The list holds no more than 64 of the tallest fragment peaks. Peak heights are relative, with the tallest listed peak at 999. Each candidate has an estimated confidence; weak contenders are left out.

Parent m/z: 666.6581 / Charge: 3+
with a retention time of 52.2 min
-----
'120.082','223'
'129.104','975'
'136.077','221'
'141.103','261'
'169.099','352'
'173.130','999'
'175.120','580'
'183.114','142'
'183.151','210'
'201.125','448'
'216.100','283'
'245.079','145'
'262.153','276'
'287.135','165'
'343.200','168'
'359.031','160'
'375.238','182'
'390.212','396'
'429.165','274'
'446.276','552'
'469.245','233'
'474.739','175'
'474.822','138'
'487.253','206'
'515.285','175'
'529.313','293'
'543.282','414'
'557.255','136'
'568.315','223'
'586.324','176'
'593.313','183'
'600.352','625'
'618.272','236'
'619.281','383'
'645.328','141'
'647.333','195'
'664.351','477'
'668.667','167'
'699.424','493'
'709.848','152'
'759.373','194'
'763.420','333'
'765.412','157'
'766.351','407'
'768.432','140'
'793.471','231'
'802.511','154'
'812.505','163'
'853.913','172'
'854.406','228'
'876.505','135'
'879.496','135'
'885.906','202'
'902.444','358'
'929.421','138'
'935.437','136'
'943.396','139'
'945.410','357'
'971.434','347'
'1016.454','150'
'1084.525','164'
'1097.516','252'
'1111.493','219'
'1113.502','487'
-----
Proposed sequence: KVDEAPSEDLLVAM(ox)ALSR plus a calcium ion in place of two protons (+37.947 Da), site not determined (strong, 90%)
Organism: Homo sapiens
Fragment matches:
175.12: y1
262.15: y2
343.20: b3
375.24: y3
446.28: y4
515.29: a5
529.31: y5-CH4SO
543.28: b5
593.31: y5
600.35: y6-CH4SO
645.33: prec-CH4SO+++
664.35: y6
699.42: y7-CH4SO
763.42: y7
812.51: y8-CH4SO
876.51: y8
885.91: y16++
935.44: y17++

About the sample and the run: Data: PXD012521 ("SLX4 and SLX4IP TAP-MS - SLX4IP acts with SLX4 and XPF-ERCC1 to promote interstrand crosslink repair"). This one is from Homo sapiens. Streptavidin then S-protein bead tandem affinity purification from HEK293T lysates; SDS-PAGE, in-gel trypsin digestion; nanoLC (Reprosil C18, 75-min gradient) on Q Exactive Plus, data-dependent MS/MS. The sample: strain: HEK293T; material: cells; treatment: mitomycin C; dose: 100 ng/ml; time: 24 h; extract: tandem affinity purification (streptavidin and S-protein beads). Protein digestion was performed with trypsin. The peptide ions were fragmented by HCD.